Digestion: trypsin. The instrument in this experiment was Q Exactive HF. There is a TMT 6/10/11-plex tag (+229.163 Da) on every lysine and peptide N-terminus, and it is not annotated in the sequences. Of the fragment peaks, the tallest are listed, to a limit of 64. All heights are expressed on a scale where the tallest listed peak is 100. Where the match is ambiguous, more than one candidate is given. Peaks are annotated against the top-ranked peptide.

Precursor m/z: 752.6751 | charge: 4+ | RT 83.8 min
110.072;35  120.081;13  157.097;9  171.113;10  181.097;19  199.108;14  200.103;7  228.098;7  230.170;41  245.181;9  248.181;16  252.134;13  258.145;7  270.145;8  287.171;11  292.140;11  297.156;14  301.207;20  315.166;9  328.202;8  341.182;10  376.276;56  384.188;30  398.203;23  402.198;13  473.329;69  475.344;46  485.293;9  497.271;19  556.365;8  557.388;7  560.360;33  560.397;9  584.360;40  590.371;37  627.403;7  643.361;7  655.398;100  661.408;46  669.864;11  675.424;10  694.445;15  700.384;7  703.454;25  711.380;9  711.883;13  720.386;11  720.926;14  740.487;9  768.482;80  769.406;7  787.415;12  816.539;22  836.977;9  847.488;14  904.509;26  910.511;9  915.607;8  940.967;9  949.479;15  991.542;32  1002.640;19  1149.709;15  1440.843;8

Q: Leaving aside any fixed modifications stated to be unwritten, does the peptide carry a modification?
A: No modifications to list.

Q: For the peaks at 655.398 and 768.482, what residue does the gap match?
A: That is a gap of 113.084, so it matches leucine or isoleucine (L/I) (residue mass 113.084).

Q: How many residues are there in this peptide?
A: Length: 25 residues.

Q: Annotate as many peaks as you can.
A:
y1: 376.276
y2: 475.344
y3: 590.371
y4: 703.454
y5: 816.539
y6: 915.607
y7: 1002.640
y8: 1149.709
y11: 1440.843
y11²⁺: 720.926
b1: 301.207
b3: 485.293
b4: 584.360
b5: 655.398
b6: 768.482
a4: 556.365
a5: 627.403
a6: 740.487
internal-VA: 171.113
internal-PT-H2O: 181.097
internal-PT: 199.108
internal-AQ: 200.103
internal-PTA-H2O: 252.134
internal-SVA: 258.145
internal-PTA: 270.145
internal-PGH: 292.140
internal-QVS-H2O: 297.156
internal-QVS: 315.166
internal-PTAQ: 398.203
internal-PTAQV: 497.271
imm. H: 110.072
imm. F: 120.081
cleaved tag: 230.170

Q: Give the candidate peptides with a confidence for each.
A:
  APSVALPTAQVSTDPGHFSVLLDVK, probability 99%

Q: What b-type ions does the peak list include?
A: b1, b3, b4, b5 and b6.

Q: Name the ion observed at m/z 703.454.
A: Assignment for m/z 703.454: y4, i.e. the last 4 residues (LDVK), charge 1+.